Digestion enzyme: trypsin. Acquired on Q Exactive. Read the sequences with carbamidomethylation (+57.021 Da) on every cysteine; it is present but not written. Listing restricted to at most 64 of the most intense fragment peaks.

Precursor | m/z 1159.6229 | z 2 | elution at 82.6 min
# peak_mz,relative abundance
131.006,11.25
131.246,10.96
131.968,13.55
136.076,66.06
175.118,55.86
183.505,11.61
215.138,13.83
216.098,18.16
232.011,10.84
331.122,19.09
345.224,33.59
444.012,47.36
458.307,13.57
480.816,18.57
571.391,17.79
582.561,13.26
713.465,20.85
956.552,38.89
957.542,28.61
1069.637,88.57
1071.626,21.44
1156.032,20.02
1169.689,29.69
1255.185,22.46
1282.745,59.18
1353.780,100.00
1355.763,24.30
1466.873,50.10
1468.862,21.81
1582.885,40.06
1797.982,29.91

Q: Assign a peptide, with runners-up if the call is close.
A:
1. ITSGYSGADLANVINEAALLAVR (99%)

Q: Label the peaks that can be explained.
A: 1353.780 is y13 | 1069.637 is y10 | 136.076 is imm. Y | 1282.745 is y12 | 175.118 is y1 | 1466.873 is y14 | 956.552 is y9 | 345.224 is y3 | 713.465 is y7 | 331.122 is internal SGAD | 216.098 is internal SGA | 571.391 is y5 | 215.138 is b2 | 458.307 is y4